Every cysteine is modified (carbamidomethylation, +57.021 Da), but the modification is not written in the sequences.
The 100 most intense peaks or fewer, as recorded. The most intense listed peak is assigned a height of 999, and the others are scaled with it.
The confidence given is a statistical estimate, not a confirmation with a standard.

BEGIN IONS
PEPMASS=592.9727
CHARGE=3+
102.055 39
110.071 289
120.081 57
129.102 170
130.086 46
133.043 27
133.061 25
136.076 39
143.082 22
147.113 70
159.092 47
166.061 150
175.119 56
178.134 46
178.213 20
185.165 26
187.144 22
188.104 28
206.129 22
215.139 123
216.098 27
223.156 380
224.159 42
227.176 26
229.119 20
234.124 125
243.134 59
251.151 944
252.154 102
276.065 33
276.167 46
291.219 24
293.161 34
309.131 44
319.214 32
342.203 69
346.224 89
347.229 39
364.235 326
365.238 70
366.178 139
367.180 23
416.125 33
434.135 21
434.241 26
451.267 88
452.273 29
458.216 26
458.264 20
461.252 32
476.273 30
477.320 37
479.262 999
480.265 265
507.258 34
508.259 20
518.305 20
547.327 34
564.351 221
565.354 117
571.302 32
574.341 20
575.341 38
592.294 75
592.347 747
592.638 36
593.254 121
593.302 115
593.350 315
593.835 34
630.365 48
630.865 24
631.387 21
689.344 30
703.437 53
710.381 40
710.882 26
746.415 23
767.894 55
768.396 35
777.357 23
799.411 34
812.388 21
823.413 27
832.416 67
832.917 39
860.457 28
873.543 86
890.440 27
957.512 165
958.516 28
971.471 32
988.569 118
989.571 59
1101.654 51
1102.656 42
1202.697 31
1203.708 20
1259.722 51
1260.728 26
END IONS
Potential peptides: {"IEDCGTIN(deam)GIKVETVK": 0.99}
Modified residues: deamidation on N8; Chemical formula: C75H129N19O28S; Precursor error: -0.7 ppm; Matched intensity: 17%; Neutral mass: 1775.896 Da
Peak annotations: y1-H2O = 129.10 | a2 = 215.14 | y9 = 988.57 | y8 = 873.54 | y1 = 147.11 | y15 2+ = 832.42 | b2 = 243.13 | y9 iso1 = 989.57 | y14 2+ = 767.89 | y6 = 703.44 | y10 = 1101.65 | y12 = 1259.72 | y12 2+ = 630.37 | y1-NH3 = 130.09 | y10 iso1 = 1102.66 | y13 2+ = 710.38 | imm(E) = 102.06 | y15 2+ iso1 = 832.92 | y5 = 575.34 | y14 2+ iso1 = 768.40 | y11 = 1202.70 | y4 = 476.27 | imm(C(cam)) = 133.04 | y15-H2O 2+ = 823.41 | y13 2+ iso1 = 710.88 | y12 iso1 = 1260.73 | y12 2+ iso1 = 630.87 | y4-H2O = 458.26 | y11 iso1 = 1203.71

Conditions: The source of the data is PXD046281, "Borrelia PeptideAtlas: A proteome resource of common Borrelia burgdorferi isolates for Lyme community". The sample was sourced from Borreliella burgdorferi. Experimental condition: run type: fraction series; strain: B31-5A4; extract: total proteome, high pH reversed-phase fractionation; fraction: fraction 1.